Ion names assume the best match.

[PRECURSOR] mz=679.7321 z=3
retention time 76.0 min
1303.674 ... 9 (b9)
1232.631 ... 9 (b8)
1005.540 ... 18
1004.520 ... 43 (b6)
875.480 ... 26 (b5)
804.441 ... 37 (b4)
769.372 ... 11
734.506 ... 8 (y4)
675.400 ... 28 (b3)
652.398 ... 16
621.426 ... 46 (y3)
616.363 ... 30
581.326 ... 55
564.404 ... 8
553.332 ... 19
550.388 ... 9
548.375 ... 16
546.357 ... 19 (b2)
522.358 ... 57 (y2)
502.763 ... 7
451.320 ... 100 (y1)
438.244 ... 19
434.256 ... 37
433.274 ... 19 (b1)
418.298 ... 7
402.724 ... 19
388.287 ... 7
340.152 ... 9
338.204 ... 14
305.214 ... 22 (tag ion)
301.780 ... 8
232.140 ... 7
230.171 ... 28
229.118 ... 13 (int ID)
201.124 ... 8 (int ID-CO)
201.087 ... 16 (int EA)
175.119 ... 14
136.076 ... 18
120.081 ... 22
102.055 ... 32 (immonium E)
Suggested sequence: (tmtpro)-QLEEAEIDAIVAK(tmtpro), 0.99
Formula: C78[13C]14H155N17[15N]4O29
Monoisotopic mass: 2036.1651 Da
Intensity explained: 55%
Cleavages seen: 11 of 12
Organism: Arabidopsis thaliana
Precursor neutral mass: 2036.174 Da
Stretches of unproven order: I7-D8

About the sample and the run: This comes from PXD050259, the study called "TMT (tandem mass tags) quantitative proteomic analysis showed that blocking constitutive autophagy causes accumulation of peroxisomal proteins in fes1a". The origin of the sample is Arabidopsis thaliana. The digestion used trypsin. Precursors were fragmented using HCD; instrument: Q Exactive HF.